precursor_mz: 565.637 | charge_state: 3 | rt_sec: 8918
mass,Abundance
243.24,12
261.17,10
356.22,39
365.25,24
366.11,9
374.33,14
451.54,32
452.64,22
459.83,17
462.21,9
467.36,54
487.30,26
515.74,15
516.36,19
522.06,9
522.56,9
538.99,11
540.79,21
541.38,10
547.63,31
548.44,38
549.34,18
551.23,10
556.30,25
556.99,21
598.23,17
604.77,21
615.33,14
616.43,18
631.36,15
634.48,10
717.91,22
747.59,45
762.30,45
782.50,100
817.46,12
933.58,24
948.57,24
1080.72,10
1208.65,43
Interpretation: [TMTpro]-EISLWFQPEEL
Match probability: 99%
Molecular formula: C74[13C]7H120N14[15N]2O23; Calculated mass: 1693.8888 Da; Backbone bonds with an ion: 8 of 10; Observed mass: 1693.889 Da; Cleavage: one end was not made by the enzyme; Order taken from the database: E1-I2, P8-E9
Labelled peaks: 782.50 is b(10) 2+, 467.36 is b(5) 2+, 747.59 is b(4), 762.30 is y(6), 1208.65 is b(7), 547.63 is b(2), 487.30 is y(4), 933.58 is b(5), 948.57 is y(7), 717.91 is b(9) 2+, 540.79 is b(6) 2+, 604.77 is b(7) 2+, 616.43 is b(3)-H2O, 615.33 is y(5), 243.24 is y(2)-H2O, 634.48 is b(3), 261.17 is y(2), 1080.72 is b(6)

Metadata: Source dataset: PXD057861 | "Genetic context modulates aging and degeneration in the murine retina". The sample originates from Mus musculus. The peptides come from proteins digested with trypsin. The fragmentation method was CID, and the measurements were made on Orbitrap Eclipse. Fragments were measured at unit resolution, so match them within 0.5 m/z.